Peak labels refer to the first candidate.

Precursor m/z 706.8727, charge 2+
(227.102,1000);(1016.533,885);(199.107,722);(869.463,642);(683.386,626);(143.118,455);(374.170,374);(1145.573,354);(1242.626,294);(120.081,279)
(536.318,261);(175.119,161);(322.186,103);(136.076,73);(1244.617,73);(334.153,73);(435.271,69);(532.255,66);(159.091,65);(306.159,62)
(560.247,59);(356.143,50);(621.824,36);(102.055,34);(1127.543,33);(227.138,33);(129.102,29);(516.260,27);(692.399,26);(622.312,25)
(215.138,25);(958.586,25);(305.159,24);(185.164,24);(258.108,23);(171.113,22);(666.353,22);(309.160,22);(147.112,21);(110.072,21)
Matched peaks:
102.055  imm(E)
120.081  imm(F)
143.118  a2
159.091  imm(W)
171.113  b2
175.119  y1
199.107  int PE-CO
215.138  int TI
227.102  int PE
305.159  y2-NH3
306.159  int FW-CO
322.186  y2
334.153  int FW
374.170  int PEF
435.271  y3
536.318  y4
560.247  int PEFW
621.824  y9²⁺
666.353  y5-NH3
683.386  y5
869.463  y6
1016.533  y7
1145.573  y8
1242.626  y9
Candidate sequences:
1) GIPEFWFTIFR | 0.99
Modifications: none
Molecular formula: C72H97N15O15
Mass error: +1.4 ppm
Share of listed intensity explained: 92%
Cleavages seen: 9 of 10
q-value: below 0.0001
Observed mass: 1411.731 Da
Order taken from the database: G1-I2

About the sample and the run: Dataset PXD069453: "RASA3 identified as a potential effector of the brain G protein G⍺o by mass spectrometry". This sample is of Mus musculus origin. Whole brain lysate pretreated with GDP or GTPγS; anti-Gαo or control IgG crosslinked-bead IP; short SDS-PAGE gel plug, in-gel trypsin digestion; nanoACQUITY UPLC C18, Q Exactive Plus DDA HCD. Sample details: material: whole brain lysate immunoprecipitate; treatment: anti-Gαo IP, GTPγS; dose: 100 µM nucleotide; extract: gel plug in-gel tryptic digest. The protease used was trypsin. What were the spectra measured on? Q Exactive Plus.